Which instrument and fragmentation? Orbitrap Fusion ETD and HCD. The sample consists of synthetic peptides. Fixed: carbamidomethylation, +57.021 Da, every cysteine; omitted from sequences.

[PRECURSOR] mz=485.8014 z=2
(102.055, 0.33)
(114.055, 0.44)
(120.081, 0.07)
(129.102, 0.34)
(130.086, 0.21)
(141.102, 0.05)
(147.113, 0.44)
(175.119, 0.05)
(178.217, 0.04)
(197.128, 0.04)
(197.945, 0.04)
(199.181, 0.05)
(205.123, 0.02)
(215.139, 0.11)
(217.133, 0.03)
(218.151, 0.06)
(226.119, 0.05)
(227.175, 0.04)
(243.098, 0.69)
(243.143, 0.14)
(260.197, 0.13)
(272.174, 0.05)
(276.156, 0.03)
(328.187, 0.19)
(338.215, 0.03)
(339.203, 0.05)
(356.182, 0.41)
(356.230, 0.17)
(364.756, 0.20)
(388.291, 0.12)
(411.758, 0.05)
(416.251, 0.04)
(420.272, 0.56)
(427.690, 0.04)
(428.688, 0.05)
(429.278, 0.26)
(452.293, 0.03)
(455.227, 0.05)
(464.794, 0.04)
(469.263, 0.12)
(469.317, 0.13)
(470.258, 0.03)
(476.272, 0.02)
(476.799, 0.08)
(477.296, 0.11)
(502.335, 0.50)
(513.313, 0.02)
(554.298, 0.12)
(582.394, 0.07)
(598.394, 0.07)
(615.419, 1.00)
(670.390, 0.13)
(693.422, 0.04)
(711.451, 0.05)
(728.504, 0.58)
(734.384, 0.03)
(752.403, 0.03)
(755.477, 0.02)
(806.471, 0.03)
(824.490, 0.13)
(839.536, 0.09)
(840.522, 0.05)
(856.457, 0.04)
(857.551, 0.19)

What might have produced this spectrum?
(+42.01)-AELLNKIK (85%)

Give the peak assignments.
y1 at 147.113 | y2 at 260.197 | y3 at 388.291 | y4 at 502.335 | y5 at 615.419 | y6 at 728.504 | y6^2+ at 364.756 | y7 at 857.551 | y7^2+ at 429.278 | b1 at 114.055 | b2 at 243.098 | b3 at 356.182 | b4 at 469.263 | b7 at 824.490 | y1-H2O at 129.102 | y1-NH3 at 130.086 | y5-NH3 at 598.394 | y7-H2O at 839.536 | y7-NH3 at 840.522 | y7-H2O^2+ at 420.272 | b7-H2O at 806.471 | a3 at 328.187 | precursor-H2O^2+ at 476.799 | internal LL-CO at 199.181 | internal LL at 227.175 | internal NK at 243.143 | internal LNK at 356.230 | internal LLNK at 469.317 | internal ELLN at 470.258 | E immonium at 102.055

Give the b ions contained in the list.
b1, b2, b3, b4 and b7.

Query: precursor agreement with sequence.
+2.4 ppm, based on a calculated m/z of 485.8002.

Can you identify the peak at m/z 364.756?
The signal at m/z 364.756 is annotated y6^2+: the last 6 residues (LLNKIK), charge 2+.